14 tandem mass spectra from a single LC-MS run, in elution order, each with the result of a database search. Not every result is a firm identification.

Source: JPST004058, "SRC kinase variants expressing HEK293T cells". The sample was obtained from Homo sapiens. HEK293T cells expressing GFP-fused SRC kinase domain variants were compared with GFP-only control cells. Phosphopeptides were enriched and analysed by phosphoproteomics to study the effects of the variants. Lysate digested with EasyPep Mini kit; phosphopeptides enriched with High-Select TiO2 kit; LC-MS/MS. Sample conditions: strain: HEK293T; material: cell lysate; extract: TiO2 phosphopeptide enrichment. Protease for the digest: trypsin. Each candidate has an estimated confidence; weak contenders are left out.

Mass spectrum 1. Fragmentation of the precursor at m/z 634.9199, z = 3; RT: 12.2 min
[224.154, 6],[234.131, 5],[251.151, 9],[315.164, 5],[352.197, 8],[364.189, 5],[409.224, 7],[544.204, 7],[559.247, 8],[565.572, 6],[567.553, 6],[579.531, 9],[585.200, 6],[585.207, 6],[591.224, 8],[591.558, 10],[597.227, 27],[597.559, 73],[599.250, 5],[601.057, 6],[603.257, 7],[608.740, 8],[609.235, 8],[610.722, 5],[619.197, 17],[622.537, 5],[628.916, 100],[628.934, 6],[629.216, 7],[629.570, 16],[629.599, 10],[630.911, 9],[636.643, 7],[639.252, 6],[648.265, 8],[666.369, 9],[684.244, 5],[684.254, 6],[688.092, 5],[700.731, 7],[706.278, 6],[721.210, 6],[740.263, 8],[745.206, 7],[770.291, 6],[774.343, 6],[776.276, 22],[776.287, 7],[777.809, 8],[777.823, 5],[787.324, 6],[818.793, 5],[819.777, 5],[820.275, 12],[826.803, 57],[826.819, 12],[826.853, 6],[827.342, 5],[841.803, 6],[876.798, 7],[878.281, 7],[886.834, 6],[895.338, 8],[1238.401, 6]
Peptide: IHTGEKPY[Phospho]EC[Carbamidomethyl]DEC[Carbamidomethyl]GK
Posterior probability: 75%
Next best: IHTGEKPY[Phospho]EC[Carbamidomethyl]EDC[Carbamidomethyl]GK, 25%
Another sequence also explains some of the peaks.
Peaks accounted for, taking the likeliest candidate:
precursor-H2O+++	628.916
y13++	826.803
y14+++	597.227
y12++	776.276
y9++	619.197
b6	666.369
b2	251.151
y14++	895.338
b3	352.197
b9-H2O++	559.247
b10++	648.265
b4	409.224
b13-NH3++	841.803
b10-H2O++	639.252
y14-NH3++	886.834
b12++	770.291

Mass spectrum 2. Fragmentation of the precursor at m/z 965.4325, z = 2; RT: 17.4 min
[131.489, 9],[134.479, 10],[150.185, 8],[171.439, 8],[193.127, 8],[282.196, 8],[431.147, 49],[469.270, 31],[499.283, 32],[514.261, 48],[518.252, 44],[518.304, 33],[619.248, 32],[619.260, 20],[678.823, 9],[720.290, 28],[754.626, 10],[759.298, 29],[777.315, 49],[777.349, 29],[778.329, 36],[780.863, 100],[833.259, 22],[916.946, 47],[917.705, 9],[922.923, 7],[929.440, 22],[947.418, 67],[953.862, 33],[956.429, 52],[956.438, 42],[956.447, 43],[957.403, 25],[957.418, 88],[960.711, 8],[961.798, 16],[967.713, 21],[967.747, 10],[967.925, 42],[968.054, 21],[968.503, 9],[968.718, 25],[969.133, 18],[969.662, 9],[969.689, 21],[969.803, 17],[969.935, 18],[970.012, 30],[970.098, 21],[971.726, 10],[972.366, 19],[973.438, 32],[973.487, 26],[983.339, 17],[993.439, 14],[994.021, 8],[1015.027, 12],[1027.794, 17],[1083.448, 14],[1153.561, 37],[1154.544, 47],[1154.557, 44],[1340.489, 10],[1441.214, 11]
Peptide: LREDENAEPVGTTY[Phospho]QK
Posterior probability: 90%
Modified residues: phosphorylation on Y14
Protein: Drebrin (DBN1, Q16643)
Peaks accounted for:
b8	957.418
precursor-H2O++	956.429
y6	777.315
b4	514.261
b10 isotope	1154.557
b10	1153.561
y8	973.438
y4	619.248
y6-H2O	759.298
y5	720.290

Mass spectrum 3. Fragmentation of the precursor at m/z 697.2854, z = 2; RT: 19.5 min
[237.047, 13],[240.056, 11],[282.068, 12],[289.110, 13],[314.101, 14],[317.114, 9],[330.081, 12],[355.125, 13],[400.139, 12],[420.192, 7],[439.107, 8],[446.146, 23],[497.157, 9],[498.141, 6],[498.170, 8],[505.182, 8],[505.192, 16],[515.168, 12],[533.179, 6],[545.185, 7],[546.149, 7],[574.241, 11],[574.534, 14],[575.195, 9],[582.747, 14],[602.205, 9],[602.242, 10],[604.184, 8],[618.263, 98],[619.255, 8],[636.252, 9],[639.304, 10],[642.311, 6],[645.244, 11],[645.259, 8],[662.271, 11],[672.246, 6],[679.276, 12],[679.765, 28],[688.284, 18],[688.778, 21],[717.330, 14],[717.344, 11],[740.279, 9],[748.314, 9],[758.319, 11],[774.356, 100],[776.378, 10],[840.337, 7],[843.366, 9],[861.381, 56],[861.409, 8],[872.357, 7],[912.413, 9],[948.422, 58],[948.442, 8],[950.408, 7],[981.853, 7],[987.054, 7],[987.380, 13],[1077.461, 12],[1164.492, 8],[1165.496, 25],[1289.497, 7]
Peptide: NDSESSGVLY[Phospho]SR
Posterior probability: 99%
Modified residues: phosphorylation on Y10
Protein: Cytokine receptor-like factor 3 (CRLF3, Q8IUI8)
Peaks accounted for:
y6	774.356
y4	618.263
y8	948.422
y7	861.381
b4	446.146
precursor-NH3++	688.778
precursor-H2O++	688.284
a5	505.192
y10++	582.747
y5	717.330
a3	289.110
y9	1077.461
b5-H2O	515.168
y10-NH3++	574.241
b3	317.114
y7-H2O	843.366
b6-H2O	602.205
y3	505.182
y10	1164.492
b9-NH3	872.357
b5	533.179

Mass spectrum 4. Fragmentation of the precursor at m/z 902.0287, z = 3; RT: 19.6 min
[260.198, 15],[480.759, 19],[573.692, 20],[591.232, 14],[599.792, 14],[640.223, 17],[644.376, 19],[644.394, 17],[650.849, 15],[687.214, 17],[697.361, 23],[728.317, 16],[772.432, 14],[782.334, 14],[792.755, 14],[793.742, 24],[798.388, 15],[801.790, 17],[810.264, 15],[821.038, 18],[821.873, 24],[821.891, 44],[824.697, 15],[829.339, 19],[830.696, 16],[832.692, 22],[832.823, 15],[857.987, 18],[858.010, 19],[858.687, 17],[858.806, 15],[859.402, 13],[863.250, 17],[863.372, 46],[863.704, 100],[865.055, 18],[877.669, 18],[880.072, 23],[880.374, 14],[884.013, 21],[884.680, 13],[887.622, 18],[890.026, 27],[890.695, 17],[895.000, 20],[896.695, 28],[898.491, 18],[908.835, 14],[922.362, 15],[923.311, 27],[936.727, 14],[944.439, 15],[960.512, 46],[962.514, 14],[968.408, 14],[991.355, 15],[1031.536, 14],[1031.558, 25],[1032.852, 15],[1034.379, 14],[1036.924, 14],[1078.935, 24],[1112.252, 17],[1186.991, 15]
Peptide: unidentified

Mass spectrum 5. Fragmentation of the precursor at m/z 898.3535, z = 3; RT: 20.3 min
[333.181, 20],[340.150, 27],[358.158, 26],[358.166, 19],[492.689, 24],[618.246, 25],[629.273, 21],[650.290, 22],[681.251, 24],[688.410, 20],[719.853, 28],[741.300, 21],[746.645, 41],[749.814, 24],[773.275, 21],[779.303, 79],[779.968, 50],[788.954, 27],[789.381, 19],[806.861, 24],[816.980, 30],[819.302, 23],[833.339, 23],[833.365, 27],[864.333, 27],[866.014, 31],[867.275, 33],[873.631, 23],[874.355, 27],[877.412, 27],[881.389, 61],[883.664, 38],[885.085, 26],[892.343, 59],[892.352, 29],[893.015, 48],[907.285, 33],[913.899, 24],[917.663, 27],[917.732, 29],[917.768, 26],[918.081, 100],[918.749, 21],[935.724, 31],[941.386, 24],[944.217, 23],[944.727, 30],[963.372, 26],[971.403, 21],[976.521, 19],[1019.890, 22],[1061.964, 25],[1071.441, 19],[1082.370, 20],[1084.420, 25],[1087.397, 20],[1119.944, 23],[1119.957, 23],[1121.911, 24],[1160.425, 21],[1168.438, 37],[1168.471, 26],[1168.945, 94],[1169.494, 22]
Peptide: EDLPAENGETKTEES[Phospho]PAS[Phospho]DEAGEK
Posterior probability: 75%
Next best: EDLPAENGETKT[Phospho]EES[Phospho]PASDEAGEK, 10%
The site of the modification is ambiguous.
Protein: Non-histone chromosomal protein HMG-14 (HMGN1, P05114)
Peaks accounted for, taking the likeliest candidate:
y21++ isotope	1168.945
y21+++	779.303
precursor-H2O+++	892.343
y21++	1168.438
b3-H2O	340.150
b3	358.158
y19++	1084.420
b15-H3PO4++	806.861
y14++	819.302
y18++	1019.890
y3	333.181

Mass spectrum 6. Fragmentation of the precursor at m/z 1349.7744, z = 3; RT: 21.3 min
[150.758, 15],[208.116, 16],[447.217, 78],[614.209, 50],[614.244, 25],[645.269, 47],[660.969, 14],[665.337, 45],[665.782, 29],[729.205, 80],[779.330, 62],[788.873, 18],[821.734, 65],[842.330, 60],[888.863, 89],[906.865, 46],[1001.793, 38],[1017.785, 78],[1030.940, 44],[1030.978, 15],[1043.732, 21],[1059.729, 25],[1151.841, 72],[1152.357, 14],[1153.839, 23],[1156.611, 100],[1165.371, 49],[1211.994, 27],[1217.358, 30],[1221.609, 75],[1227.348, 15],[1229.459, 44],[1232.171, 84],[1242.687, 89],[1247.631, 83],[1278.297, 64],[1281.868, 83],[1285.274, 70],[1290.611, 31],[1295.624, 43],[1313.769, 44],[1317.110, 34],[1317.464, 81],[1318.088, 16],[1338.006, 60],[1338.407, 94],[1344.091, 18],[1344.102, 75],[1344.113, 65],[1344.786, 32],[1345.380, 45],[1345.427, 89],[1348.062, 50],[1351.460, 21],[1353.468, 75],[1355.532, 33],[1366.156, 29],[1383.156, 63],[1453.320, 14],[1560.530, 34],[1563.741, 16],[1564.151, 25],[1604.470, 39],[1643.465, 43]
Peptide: LPEEDEEEEEEEEEGEDDEDADNDDNS[Phospho]GC[Carbamidomethyl]S[Phospho]GENK
Posterior probability: 60%
Peaks accounted for:
y4	447.217
y20++	1151.841
y14++	821.734
b7	842.330
y5	614.209
y23++	1345.380
b10	1229.459
precursor-H3PO4+++	1317.110
precursor-NH3+++	1344.091
y10	1227.348

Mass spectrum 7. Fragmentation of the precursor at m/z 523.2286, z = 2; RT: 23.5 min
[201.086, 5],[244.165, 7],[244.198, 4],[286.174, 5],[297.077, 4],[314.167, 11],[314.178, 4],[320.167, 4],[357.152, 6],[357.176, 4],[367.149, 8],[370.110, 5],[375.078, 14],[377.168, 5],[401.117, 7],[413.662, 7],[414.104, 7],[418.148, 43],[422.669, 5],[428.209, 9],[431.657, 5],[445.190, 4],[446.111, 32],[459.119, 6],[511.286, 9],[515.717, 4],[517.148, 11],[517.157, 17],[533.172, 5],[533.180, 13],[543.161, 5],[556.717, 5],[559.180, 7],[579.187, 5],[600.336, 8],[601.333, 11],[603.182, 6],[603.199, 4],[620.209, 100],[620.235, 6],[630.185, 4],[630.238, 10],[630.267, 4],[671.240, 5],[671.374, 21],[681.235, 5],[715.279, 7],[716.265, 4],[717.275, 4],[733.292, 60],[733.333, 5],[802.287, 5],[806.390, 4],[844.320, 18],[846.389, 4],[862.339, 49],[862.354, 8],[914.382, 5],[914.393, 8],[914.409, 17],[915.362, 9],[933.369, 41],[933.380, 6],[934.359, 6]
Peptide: MY[Phospho]AALGDPK
Posterior probability: 99%
Modified residues: phosphorylation on Y2
Protein: DNA-dependent protein kinase catalytic subunit (PRKDC, P78527)
Peaks accounted for:
b3	446.111
y7	671.374
y8	914.409
b2	375.078
b4	517.148
b5	630.238
y5-H2O	511.286
y6	600.336
y2	244.165
b7	802.287

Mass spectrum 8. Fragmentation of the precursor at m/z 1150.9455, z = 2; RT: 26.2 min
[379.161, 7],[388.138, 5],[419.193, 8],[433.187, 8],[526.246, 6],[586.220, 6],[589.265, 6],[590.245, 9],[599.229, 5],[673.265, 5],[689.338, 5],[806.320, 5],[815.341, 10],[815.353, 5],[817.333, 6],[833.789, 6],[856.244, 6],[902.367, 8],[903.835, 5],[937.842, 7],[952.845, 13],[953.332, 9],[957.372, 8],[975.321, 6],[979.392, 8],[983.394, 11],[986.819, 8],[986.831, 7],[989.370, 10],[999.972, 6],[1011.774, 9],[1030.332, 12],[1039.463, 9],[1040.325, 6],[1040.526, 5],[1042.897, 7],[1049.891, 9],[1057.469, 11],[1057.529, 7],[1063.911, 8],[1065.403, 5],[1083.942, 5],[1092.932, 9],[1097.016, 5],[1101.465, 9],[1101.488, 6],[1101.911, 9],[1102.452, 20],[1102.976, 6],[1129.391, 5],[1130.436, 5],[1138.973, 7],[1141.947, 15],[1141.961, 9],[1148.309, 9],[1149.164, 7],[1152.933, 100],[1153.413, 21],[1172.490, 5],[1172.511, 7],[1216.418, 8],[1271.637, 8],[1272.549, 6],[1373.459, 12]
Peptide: [Gln->pyro-Glu]-QAFDDAIAELDTLNEDS[Phospho]Y[Phospho]K
Posterior probability: 30%
Next best: [Gln->pyro-Glu]-QAFDDAIAELDT[Phospho]LNEDSY[Phospho]K, 15%; [Gln->pyro-Glu]-QAFDDAIAELDT[Phospho]LNEDS[Phospho]YK, 15%
The site of the modification is ambiguous.
Peaks accounted for, taking the likeliest candidate:
precursor-H2O++	1141.947
b10	1057.469
b10-H2O	1039.463
b11	1172.511
y8	1129.391
b8	815.353

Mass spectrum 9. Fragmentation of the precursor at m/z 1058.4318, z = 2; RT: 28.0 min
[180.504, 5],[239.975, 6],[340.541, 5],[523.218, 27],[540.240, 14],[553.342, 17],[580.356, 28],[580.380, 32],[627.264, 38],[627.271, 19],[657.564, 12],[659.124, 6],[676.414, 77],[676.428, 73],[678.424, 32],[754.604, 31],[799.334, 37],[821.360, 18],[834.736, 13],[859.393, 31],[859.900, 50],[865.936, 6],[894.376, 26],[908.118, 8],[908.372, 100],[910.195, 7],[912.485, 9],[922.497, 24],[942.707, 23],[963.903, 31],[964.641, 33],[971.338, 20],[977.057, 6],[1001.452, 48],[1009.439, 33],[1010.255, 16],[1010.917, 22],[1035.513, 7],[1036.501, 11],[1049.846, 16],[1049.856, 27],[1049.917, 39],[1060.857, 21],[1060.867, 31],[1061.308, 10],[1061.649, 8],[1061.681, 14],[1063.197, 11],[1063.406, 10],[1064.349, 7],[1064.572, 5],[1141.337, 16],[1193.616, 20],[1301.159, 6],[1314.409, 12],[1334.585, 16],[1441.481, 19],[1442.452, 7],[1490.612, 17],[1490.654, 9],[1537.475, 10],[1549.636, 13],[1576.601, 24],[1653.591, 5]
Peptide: GDQPAASGDS[Phospho]DDDEPPPLPR
Posterior probability: 90%
Modified residues: phosphorylation on S10
Protein: Membrane-associated progesterone receptor component 1 (PGRMC1, O00264)
Peaks accounted for:
y17++	908.372
y6	676.414
y17-H3PO4++ isotope	859.900
precursor-NH3++	1049.917
b9	799.334
precursor-H3PO4++	1009.439
y18-NH3++	963.903
y17-H3PO4++	859.393
b6-NH3	523.218
y14	1576.601
b7	627.271
y12-H3PO4	1334.585
b6	540.240
b15	1537.475
y9	1035.513

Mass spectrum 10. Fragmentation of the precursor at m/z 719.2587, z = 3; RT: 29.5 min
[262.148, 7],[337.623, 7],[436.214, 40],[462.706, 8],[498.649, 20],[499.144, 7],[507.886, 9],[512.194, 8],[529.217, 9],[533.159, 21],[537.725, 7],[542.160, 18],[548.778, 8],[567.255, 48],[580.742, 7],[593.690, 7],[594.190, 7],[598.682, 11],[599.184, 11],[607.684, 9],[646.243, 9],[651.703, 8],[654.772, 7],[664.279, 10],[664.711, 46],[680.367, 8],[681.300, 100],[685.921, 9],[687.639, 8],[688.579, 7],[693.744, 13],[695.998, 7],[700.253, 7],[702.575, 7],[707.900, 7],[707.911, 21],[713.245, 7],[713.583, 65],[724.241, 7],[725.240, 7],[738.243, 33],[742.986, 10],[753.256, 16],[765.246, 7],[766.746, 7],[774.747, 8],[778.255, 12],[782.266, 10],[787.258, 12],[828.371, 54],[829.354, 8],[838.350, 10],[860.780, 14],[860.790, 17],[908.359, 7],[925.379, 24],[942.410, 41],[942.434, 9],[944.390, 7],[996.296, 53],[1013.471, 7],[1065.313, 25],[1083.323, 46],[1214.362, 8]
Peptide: C[Carbamidomethyl]SSSSSSSSSSSSSSS[Phospho]SSSSSR
Posterior probability: 15%
Next best: C[Carbamidomethyl]SSSSSSSSSSSSSSSS[Phospho]SSSSR, 10%; C[Carbamidomethyl]SSSSSSSSSSSSSSSSS[Phospho]SSSR, 5%; C[Carbamidomethyl]SSSSSSSSSSSSSS[Phospho]SSSSSSR, 5%
The site of the modification is ambiguous.
Peaks accounted for, taking the likeliest candidate:
precursor-NH3+++	713.583
y4	436.214
y14++	693.744
precursor-H2O+++	713.245
y2	262.148

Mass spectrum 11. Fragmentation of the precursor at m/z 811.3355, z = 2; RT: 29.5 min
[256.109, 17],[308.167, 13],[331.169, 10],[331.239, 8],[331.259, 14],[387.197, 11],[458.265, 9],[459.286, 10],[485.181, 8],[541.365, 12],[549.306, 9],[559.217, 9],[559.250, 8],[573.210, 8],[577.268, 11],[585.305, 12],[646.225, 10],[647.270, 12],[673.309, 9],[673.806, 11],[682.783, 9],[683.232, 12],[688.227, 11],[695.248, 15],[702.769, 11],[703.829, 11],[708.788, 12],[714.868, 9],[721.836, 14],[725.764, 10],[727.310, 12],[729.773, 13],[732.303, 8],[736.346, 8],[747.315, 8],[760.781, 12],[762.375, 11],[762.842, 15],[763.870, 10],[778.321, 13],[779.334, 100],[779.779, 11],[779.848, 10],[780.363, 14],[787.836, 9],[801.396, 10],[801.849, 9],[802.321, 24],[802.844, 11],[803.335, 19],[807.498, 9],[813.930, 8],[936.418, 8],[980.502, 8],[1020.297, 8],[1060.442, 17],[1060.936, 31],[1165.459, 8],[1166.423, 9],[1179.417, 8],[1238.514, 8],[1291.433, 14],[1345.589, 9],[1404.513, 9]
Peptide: KSEIEY[Phospho]Y[Phospho]AM[Oxidation]LAK
Posterior probability: 85%
Modified residues: phosphorylation on Y6, phosphorylation on Y7 and oxidation on M9
Protein: Large ribosomal subunit protein eL30 (RPL30, P62888)
Peaks accounted for:
precursor-H2O++	802.321
y10-NH3++	695.248
b9	1291.433
b11-NH3++	729.773
b10++	702.769
b9++	646.225
b10	1404.513
y5	549.306
b4	458.265
y3	331.239

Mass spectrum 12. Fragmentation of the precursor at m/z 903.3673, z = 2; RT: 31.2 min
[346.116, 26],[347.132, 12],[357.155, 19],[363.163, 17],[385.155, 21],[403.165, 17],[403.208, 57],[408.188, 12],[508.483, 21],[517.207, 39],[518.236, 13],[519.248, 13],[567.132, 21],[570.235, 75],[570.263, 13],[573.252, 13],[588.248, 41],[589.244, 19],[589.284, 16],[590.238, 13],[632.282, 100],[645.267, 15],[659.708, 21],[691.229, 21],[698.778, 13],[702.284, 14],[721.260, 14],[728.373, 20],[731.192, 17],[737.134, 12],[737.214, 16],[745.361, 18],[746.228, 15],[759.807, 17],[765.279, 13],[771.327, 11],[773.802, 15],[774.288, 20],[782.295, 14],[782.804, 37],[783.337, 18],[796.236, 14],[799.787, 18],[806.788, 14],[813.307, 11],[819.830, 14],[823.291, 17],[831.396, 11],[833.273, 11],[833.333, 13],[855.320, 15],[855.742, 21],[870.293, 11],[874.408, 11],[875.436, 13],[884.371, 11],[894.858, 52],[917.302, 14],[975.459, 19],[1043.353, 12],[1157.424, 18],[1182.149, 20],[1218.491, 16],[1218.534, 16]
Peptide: EIC[Carbamidomethyl]NAY[Phospho]TELNDPMR
Posterior probability: 98%
Modified residues: carbamidomethylation on C3 and phosphorylation on Y6
Protein: Lysine--tRNA ligase (KARS1, Q15046)
Peaks accounted for:
y5	632.282
b5-H2O	570.235
y3	403.208
precursor-NH3++	894.858
b5	588.248
b4	517.207
int(C[Carbamidomethyl]NA)	346.116
b3-H2O	385.155
y8	975.459
y6	745.361
b9-NH3	1157.424
b3	403.165
y9	1218.491
y12-NH3++	773.802
y10++	645.267
y12++	782.295
y11++	702.284
y4	518.236
b8-H2O	1043.353
y7	874.408

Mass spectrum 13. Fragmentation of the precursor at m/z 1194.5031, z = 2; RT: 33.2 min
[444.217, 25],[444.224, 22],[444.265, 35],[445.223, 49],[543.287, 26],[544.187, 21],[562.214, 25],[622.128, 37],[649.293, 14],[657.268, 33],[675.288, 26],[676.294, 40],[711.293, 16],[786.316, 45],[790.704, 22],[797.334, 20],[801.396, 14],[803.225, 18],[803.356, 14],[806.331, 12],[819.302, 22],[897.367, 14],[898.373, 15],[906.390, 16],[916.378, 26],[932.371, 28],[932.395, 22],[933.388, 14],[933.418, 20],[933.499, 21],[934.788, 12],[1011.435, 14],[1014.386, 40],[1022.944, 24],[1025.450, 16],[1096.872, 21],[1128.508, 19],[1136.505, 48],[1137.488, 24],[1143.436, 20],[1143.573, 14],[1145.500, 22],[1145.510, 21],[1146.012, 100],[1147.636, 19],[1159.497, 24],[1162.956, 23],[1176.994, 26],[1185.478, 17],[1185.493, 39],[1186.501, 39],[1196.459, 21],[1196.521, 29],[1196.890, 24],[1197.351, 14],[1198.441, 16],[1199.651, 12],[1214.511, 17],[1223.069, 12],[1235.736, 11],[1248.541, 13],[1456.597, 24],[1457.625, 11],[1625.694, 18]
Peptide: EESSELEQPFAQDTSS[Phospho]VGPDR
Posterior probability: 50%
Next best: EESSELEQPFAQDTS[Phospho]SVGPDR, 30%; EESSELEQPFAQDT[Phospho]SSVGPDR, 10%
The site of the modification is ambiguous.
Peaks accounted for, taking the likeliest candidate:
b7-H2O	786.316
precursor-H2O++	1185.493
b6-H2O	657.268
y5	543.287
b6	675.288
y10-H2O++	562.214
y4	444.217
b10-NH3	1159.497
y13	1456.597
int(QPFA)	444.224
b8	932.395
b5-H2O	544.187
precursor-H3PO4++	1145.510
y7	797.334
y8	898.373
b9-H2O	1011.435

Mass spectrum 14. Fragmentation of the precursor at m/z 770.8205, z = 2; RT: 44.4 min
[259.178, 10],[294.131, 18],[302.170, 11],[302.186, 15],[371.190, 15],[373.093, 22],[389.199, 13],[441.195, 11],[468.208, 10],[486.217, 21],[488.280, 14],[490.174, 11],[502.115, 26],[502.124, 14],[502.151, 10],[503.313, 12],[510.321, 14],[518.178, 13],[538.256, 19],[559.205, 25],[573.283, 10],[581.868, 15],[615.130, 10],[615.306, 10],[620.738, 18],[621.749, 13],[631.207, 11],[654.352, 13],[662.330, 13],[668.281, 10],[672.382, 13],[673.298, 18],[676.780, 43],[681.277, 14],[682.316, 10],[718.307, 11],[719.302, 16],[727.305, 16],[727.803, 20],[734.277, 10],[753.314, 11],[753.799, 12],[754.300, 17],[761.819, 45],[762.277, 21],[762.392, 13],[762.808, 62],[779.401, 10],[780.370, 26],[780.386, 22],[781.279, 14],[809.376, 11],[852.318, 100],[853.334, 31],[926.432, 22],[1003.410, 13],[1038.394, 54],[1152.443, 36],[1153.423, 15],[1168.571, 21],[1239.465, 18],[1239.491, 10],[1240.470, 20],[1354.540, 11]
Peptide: Y[Phospho]EELFPAFSDSR
Posterior probability: 90%
Modified residues: phosphorylation on Y1
Protein: Alpha-soluble NSF attachment protein (NAPA, P54920)
Peaks accounted for:
precursor-H2O++	761.819
y8	926.432
y10	1168.571
b5	762.277
b3	502.124
y6	682.316